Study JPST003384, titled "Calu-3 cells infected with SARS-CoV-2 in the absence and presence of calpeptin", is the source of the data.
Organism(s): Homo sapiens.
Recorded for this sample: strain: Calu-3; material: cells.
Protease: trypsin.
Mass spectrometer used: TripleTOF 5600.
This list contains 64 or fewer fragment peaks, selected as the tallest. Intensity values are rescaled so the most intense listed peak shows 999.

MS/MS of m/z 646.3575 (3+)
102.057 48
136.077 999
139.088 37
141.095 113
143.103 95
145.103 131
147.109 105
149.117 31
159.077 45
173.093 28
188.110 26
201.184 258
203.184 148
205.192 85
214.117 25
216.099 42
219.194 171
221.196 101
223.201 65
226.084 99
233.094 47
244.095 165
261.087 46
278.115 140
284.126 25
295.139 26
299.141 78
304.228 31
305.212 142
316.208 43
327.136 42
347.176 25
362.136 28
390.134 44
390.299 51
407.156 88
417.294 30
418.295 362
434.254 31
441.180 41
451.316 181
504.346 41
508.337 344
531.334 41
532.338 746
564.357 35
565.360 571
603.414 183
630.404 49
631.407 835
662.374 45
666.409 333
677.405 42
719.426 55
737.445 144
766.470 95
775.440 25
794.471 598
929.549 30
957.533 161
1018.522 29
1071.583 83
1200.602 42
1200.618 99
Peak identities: 136.077: Y immonium, 631.407: b(3), 532.338: b(2), 794.471: b(4), 565.360: y(3), 418.295: b(1), 508.337: y(2), 666.409: y(4), 603.414: a(3), 451.316: y(1), 244.095: int. NE, 957.533: b(5), 737.445: y(5), 305.212: tag ion, 278.115: int. YN, 226.084: int. NE-H2O, 1200.618: b(7), 766.470: a(4), 407.156: int. YNE, 1071.583: b(6), 299.141: int. YY-CO, 390.299: a(1), 159.077: int. TG, 327.136: int. YY, 216.099: int. TGG, 441.180: int. YYN, 504.346: a(2), 173.093: int. AT, 214.117: int. NV
Proposed sequence: [iTRAQ8plex]-INVYYNEATGGK[iTRAQ8plex]
Match probability: 99%
Precursor error: -0.5 ppm | Share of listed intensity explained: 76% | Cleavages seen: 11 of 11 | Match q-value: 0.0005 | Protein match: Tubulin beta-4B chain (TUBB4B, P68371) | Position in protein: 47-58 | Taxon: Homo sapiens | Measured neutral mass: 1936.051 Da | Order not fixed by the main ion series: none